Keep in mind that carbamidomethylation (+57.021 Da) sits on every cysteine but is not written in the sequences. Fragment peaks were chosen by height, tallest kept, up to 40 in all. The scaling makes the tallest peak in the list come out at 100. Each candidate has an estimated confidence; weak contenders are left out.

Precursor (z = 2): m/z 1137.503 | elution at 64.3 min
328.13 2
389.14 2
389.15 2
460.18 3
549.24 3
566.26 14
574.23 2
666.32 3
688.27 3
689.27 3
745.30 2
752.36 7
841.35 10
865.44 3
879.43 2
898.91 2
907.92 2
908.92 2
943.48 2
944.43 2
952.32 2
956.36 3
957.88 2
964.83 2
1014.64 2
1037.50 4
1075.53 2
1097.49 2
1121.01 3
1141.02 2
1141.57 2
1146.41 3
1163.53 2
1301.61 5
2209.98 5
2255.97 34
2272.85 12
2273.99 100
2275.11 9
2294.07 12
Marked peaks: 566.26: y5 | 752.36: y7 | 865.44: y8 | 1037.50: y10 | 1301.61: y12 | 907.92: y17 2+ | 389.14: b3 | 460.18: b4 | 574.23: b5 | 688.27: b6 | 745.30: b7 | 549.24: y5-NH3 | 898.91: y17-H2O 2+ | 841.35: b8-NH3 | 956.36: b9-NH3 | 2273.99: p
Peptide: DCLANNGLDYTGDLSVTM(+15.99)NGK
P(correct): 0.99
PTMs: oxidation on M18
Intensity explained: 59%
Bonds covered: 10 of 20
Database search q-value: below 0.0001

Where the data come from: Digested with trypsin. Mass spectrometer: timsTOF Pro.